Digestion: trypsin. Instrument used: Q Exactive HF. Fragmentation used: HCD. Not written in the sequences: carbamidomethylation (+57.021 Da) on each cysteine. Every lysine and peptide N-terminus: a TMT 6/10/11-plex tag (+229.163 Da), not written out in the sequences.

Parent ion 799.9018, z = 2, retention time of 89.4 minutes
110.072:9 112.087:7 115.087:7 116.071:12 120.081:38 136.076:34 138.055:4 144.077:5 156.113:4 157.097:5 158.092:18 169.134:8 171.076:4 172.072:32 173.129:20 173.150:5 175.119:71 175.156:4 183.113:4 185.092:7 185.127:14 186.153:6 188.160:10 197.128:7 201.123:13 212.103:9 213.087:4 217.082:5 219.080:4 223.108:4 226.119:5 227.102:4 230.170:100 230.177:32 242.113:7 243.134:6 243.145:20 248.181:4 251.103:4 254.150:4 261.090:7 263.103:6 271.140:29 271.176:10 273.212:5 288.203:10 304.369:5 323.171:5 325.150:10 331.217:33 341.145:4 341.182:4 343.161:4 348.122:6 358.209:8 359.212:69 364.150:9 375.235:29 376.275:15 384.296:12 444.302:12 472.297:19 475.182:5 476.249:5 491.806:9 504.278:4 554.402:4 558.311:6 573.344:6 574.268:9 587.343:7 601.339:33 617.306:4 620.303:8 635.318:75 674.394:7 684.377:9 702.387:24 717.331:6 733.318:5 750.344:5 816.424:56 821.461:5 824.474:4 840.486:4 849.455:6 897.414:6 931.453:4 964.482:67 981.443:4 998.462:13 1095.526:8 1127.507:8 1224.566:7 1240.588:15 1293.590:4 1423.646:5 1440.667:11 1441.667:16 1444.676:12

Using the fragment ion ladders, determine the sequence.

Since the precursor at m/z 799.9018 has charge 2+, its neutral mass is 1597.789 Da.

y series, reading in from the C-terminus, initial value water plus a proton (19.018):
y1 175.119: +156.101 = R
y2 288.203: +113.084 = L/I
y3 375.235: +87.032 = S
y4 504.278: +129.043 = E
y5 635.318: +131.040 = M
y6 750.344: +115.026 = D
y7 897.414: +147.070 = F
y8 998.462: +101.048 = T
y9 1127.507: +129.045 = E
y10 1240.588: +113.081 = L/I
Between the last y ion and the whole peptide (MH+): 358.21 = E with the terminal +229.16

b ladder as read from the N-terminus, with a proton (1.007) as the base:
b1 359.212: +358.205 = E with the terminal +229.16
b2 472.297: +113.085 = L/I
b3 601.339: +129.042 = E
b4 702.387: +101.048 = T
b5 849.455: +147.068 = F
b6 964.482: +115.027 = D
b7 1095.526: +131.044 = M
b8 1224.566: +129.040 = E
What remains between the final b ion and the whole peptide (MH+, less water)? 356.22 = residues left unassigned

matched_peptide = EIETFDMESLR; calculated_mass = 1597.786 Da. The steps do not tell L from I, so the letters chosen there are not shown by the ladders.

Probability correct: 99%
Peak identities: {"imm R-17": 112.087, "imm F": 120.081, "y1-17": 158.092, "int. SL-28": 173.129, "y1": 175.119, "int. SL-18": 183.113, "int. SL": 201.123, "int. ES": 217.082, "intact tag": 230.170, "int. IE": 243.134, "int. ME": 261.090, "int. FD": 263.103, "y2-17": 271.176, "y2": 288.203, "a1": 331.217, "int. MES": 348.122, "y3-17": 358.209, "b1": 359.212, "int. TFD": 364.150, "y3": 375.235, "a2": 444.302, "b2": 472.297, "y4": 504.278, "a3": 573.344, "b3": 601.339, "y5-18": 617.306, "y5": 635.318, "a4": 674.394, "b4-18": 684.377, "b4": 702.387, "y6-17": 733.318, "y6": 750.344, "a5": 821.461, "b5": 849.455, "y7": 897.414, "b6": 964.482, "y8-17": 981.443, "y8": 998.462, "b7": 1095.526, "y9": 1127.507, "b8": 1224.566, "y10": 1240.588, "b9-18": 1293.590}